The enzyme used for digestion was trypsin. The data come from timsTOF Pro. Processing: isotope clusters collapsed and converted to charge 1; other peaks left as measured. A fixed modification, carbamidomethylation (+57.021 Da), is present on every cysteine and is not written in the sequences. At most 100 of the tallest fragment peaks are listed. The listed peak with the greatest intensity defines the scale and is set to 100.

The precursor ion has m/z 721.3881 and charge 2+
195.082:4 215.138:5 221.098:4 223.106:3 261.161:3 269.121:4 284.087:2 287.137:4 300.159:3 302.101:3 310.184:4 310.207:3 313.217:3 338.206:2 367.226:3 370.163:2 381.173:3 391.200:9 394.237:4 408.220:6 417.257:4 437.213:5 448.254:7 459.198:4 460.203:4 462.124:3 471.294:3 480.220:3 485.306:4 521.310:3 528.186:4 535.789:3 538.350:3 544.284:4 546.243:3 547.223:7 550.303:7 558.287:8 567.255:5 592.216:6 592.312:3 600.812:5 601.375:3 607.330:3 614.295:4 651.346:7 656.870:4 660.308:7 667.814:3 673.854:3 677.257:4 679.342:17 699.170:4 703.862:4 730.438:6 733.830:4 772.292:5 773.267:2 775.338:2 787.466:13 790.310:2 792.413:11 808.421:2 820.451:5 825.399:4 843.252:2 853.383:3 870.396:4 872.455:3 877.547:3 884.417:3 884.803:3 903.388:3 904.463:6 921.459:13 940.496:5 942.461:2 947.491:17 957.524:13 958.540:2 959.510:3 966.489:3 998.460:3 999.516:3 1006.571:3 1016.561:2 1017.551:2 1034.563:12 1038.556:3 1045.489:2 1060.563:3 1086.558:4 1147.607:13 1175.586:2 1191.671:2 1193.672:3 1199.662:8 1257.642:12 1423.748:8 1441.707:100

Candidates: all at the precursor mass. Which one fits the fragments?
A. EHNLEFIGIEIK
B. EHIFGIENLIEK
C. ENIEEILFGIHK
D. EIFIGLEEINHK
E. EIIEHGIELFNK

Selected: E, EIIEHGIELFNK. Matched ions (b and y): 1 for A, 1 for B, 1 for C, 2 for D and 12 for E.

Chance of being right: 0.99
Labelled peaks:
215.14  a2
261.16  y2
300.16  int. GIE
338.21  b3-18
391.20  y3-17
408.22  y3
437.21  int. IEHG
521.31  y4
651.35  a6
656.87  y11^2
679.34  b6
792.41  b7
820.45  y7
921.46  b8
940.50  y8-17
957.52  y8
1016.56  b9-18
1034.56  b9
1086.56  y9
1199.66  y10